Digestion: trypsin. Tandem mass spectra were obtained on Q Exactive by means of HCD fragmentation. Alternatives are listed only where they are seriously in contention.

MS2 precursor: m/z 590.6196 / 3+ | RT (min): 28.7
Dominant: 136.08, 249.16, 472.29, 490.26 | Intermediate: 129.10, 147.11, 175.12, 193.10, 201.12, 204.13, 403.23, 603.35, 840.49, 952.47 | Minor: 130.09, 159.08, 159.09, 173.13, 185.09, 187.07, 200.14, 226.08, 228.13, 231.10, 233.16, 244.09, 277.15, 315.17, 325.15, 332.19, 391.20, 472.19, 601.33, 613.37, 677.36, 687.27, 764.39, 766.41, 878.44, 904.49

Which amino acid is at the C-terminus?
Lysine, i.e. K.

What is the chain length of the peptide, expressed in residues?
It has 16 residues.

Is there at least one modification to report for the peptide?
Yes. What should be reported: oxidation on M4.

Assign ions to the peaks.
129.10 y1-H2O
130.09 y1-NH3
136.08 imm Y
147.11 y1
159.08 internal-SA
173.13 internal-LS-CO
187.07 internal-GE
201.12 internal-LS
204.13 y2
226.08 b2-H2O
244.09 b2
249.16 internal-YL-CO
277.15 internal-YL
315.17 a3
325.15 b3-H2O
332.19 y3
403.23 y4
472.19 b4-H2O
490.26 y5
603.35 y6
687.27 b6-H2O
766.41 y7
952.47 y9

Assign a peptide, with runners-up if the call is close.
ENVM(+15.99)NTLGEYLSAQGK (99%)